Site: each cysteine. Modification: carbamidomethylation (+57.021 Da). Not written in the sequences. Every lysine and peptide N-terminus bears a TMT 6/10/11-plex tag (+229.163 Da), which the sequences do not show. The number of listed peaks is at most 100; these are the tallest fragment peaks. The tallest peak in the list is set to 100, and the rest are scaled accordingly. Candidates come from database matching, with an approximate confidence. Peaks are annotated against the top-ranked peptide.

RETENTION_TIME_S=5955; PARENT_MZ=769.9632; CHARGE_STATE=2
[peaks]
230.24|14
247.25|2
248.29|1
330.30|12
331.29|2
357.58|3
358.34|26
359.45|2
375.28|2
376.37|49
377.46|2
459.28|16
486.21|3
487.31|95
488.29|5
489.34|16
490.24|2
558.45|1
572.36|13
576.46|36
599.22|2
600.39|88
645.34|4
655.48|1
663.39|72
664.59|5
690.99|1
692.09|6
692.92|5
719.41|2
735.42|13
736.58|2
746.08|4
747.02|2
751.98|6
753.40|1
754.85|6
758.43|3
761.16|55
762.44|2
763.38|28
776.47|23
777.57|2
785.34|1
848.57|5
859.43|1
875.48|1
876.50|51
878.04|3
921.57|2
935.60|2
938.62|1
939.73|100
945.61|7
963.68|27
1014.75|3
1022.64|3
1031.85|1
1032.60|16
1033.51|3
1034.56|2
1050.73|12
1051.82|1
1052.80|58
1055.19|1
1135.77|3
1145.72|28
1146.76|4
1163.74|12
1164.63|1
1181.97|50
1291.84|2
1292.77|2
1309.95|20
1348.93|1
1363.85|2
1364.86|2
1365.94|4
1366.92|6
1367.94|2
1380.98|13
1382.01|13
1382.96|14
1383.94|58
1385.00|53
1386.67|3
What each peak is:
  376.37 y1
  489.34 y2
  576.46 y3
  663.39 y4
  776.47 y5
  939.73 y6
  1052.80 y7
  1181.97 y8
  358.34 b1
  487.31 b2
  600.39 b3
  763.38 b4
  876.50 b5
  963.68 b6
  1050.73 b7
  1163.74 b8
  645.34 y4-H2O
  758.43 y5-H2O
  921.57 y6-H2O
  945.61 b6-H2O
  1032.60 b7-H2O
  1145.72 b8-H2O
  330.30 a1
  459.28 a2
  572.36 a3
  735.42 a4
  848.57 a5
  1022.64 a7
  1135.77 a8
  761.16 p-H2O++
  377.46 y1 isotope
  488.29 b2 isotope
  490.24 y2 isotope
  664.59 y4 isotope
  777.57 y5 isotope
  1051.82 b7 isotope
Leading candidate: QEIYLSSIK
Probability: 99%
Not ruled out: none found
Error: -0.2 ppm
Cleavages seen: 8 of 8
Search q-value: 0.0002
Precursor neutral mass: 1537.912 Da

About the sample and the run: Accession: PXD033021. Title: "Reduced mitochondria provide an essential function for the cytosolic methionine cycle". Species sampled: Paratrimastix pyriformis. Conditions of this sample: material: cells; tmt channels: differential centrifugation subcellular fractions (LOPIT). Protein cleavage by trypsin. Tandem mass spectra were obtained on Orbitrap Fusion by means of CID fragmentation. Fragment masses are of low resolution, good to about 0.5 m/z.